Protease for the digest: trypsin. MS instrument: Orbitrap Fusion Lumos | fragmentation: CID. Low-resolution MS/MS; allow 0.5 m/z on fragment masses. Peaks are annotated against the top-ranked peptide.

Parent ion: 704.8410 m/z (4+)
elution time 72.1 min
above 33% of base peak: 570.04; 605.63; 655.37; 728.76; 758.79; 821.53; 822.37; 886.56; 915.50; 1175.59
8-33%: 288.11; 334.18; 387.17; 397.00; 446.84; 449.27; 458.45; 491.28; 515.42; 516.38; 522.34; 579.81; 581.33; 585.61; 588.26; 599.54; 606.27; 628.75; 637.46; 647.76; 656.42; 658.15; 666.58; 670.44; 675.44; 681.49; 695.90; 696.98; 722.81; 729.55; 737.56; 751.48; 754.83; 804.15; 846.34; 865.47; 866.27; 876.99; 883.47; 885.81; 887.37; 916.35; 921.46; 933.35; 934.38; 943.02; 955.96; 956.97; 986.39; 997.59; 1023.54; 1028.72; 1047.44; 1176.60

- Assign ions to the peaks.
  570.04 y10++
588.26 b10++
605.63 y11++
658.15 b5
681.49 b11++
728.76 y13++
754.83 b12++
821.53 y14++
846.34 b7
885.81 y15++
933.35 b8
934.38 b8 isotope
986.39 y17++
1023.54 y9
1047.44 b17++
1175.59 b10
1176.60 b10 isotope

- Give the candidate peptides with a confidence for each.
  HEFDESTSLEWFVADLWGHGGLKR (0.99)

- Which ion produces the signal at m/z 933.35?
  At m/z 933.35: b8, corresponding to the first 8 residues (HEFDESTS), charge 1+.

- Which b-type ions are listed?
  b5, b7, b8, b10, b11, b12 and b17.

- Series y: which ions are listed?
  y9, y10, y11, y13, y14, y15 and y17.

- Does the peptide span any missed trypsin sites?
  1 missed, following K23.